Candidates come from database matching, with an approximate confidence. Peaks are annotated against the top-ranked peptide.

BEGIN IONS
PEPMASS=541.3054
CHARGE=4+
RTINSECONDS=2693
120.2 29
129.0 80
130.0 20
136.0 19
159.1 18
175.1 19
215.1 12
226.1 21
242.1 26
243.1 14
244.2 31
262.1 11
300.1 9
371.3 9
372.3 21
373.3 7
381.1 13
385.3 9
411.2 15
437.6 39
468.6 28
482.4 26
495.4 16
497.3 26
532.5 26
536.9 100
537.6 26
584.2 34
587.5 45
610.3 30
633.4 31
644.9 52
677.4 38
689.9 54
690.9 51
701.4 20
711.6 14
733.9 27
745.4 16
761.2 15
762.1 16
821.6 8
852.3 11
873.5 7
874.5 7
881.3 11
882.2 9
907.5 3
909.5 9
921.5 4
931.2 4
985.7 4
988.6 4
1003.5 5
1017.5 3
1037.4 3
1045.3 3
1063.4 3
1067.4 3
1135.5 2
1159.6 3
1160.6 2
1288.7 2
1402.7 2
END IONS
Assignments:
244.2,y2
372.3,y3
1003.5,y8
587.5,y10^2
497.3,b4
610.3,b5
852.3,b7
495.4,b8^2
1159.6,b10
1288.7,b11
644.9,b11^2
701.4,b12^2
129.0,y1-18
226.1,y2-18
482.4,y4-18
985.7,y8-18
711.6,y12-18^2
437.6,y11^3 or y7^2
536.9,prec-18^4
120.2,immonium F
373.3,y3 isotope
1160.6,b10 isotope
Peptide call: [-17.0265]-QQKEIIEHGIELFNKKPK
Conf.: near certain
Precursor mass error: +1.4 ppm | Bonds covered: 9 of 17 | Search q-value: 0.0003 | Source protein: Brefeldin A-inhibited guanine nucleotide-exchange protein 2 (Arfgef2, A2A5R2) | Location: 649-666 | Neutral mass: 2161.192 Da

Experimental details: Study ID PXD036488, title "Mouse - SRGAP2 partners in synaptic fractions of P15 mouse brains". Derived from Mus musculus. Experimental condition: strain: Swiss; material: brain synaptic membrane fraction; time: postnatal day 15; extract: co-immunoprecipitation, on-bead tryptic digest. Peptides were generated by digestion with trypsin. Instrument used: Orbitrap Fusion. Fragmentation used: HCD. Low-resolution MS/MS; allow 0.5 m/z on fragment masses.